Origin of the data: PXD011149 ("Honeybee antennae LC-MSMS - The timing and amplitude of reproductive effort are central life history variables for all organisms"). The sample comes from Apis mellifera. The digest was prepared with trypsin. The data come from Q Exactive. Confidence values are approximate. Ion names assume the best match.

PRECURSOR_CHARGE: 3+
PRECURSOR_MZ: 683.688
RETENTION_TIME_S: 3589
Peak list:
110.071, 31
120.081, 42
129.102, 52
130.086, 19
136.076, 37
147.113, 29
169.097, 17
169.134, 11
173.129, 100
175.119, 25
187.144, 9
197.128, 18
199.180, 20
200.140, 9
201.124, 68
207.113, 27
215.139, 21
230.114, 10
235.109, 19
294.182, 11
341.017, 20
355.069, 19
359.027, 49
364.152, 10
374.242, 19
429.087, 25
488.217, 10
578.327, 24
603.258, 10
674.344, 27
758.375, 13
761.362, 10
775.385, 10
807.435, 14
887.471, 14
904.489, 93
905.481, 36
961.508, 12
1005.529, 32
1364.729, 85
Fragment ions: {"a_2": 173.13, "y_8": 904.49, "b_2": 201.12, "y_1-H2O": 129.10, "imm F": 120.08, "y_9": 1005.53, "y_1": 147.11, "y_5": 578.33, "int. IT": 215.14, "y_1-NH3": 130.09, "y_3": 374.24, "int. IT-H2O": 197.13, "y_8-NH3": 887.47, "y_7": 807.44, "b_6": 603.26, "int. TQ": 230.11, "int. IT-CO": 187.14}
Top hit: SLASEDITQVTPTQGFNIK - 90%
PTMs: none
Molecular formula: C89H145N23O32
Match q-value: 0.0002
Protein match: ADP-ribosylation factor-like protein 3 (408522, A0A7M7R2R4)
Residues: 36-54
Taxon: Apis mellifera
Stretches of unproven order: S1-L2, A3-D6, I7-V10, T13-Q14, G15-F16, N17-I18